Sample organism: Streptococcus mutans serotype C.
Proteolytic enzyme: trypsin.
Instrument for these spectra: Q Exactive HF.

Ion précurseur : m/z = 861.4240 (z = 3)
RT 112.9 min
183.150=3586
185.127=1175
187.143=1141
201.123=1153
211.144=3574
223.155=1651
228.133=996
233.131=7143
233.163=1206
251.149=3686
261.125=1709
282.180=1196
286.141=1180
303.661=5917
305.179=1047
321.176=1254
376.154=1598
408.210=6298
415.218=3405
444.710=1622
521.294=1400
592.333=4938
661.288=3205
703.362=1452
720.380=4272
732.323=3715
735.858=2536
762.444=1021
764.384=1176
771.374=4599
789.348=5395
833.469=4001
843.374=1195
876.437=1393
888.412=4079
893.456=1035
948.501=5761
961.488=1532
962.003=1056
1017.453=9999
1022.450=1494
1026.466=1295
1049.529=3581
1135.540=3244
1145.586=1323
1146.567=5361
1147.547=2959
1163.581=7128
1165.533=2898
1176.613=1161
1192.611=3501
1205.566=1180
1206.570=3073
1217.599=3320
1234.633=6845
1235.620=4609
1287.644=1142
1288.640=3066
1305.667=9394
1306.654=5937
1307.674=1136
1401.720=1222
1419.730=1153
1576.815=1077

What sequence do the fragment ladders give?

The precursor m/z of 861.4240 at charge 3+ translates to a neutral mass of 2581.250 Da.

Series: y; read from: C-terminus; start: water plus a proton (19.018):
y(n) 321.176: +302.158 = an unread stretch
y(n) 408.210: +87.034 = S
y(n) 521.294: +113.084 = L/I
y(n) 592.333: +71.039 = A
y(n) 720.380: +128.047 = Q
y(n) 833.469: +113.089 = L/I
y(n) 948.501: +115.032 = D
y(n) 1049.529: +101.028 = T
y(n) 1163.581: +114.052 = N
y(n) 1234.633: +71.052 = A
y(n) 1305.667: +71.034 = A
The last y ion falls 1276.59 short of MH+, which corresponds to an unread stretch

b series | from N-terminus | start H+ (1.007):
b2 261.125: +260.118 = a gap that may be L/I + M(+15.99), or P + Y (this step gives no order)
b3 376.154: +115.029 = D
b(n) 661.288: +285.134 = a gap that may be E + R, or V + W (this step gives no order)
b(n) 732.323: +71.035 = A
b(n) 789.348: +57.025 = G
b(n) 888.412: +99.064 = V
b(n) 1017.453: +129.041 = E

From b 1017.453, y 1305.667 and the neutral mass: 260.14 = a gap that may be F + L/I (this step gives no order)

Together the steps give (260.118 Da)D(285.134 Da)AGVE(260.14 Da)AANTDLQALS(302.158 Da), with each open stretch written as its mass. Leu and Ile weigh the same, so both are written L.

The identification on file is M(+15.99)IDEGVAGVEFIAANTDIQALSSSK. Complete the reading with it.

260.118 Da is M(+15.99)I, whose residues add up to 260.119.
285.134 Da is EGV, whose residues add up to 285.132.
260.14 Da is FI, whose residues add up to 260.152.
302.158 Da is SSK, whose residues add up to 302.159.
Calculated mass 2581.258 Da; observed 2581.250 Da.

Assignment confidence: 0.99
Ions assigned: 1017.45 -> b10, 1305.67 -> y13, 233.13 -> a2, 1163.58 -> y11, 1234.63 -> y12, 408.21 -> y4, 948.50 -> y9, 789.35 -> b8, 1146.57 -> y11-NH3, 592.33 -> y6, 720.38 -> y7, 888.41 -> b9, 833.47 -> y8, 732.32 -> b7, 1049.53 -> y10, 1217.60 -> y12-NH3, 661.29 -> b6, 1288.64 -> y13-NH3, 261.13 -> b2, 376.15 -> b3, 961.49 -> y19 2+, 703.36 -> y7-NH3, 521.29 -> y5, 1145.59 -> y11-H2O, 321.18 -> y3, 1401.72 -> y14-NH3, 286.14 -> int. EGV, 185.13 -> int. IA, 201.12 -> int. LS, 1287.64 -> y13-H2O, 228.13 -> int. GVA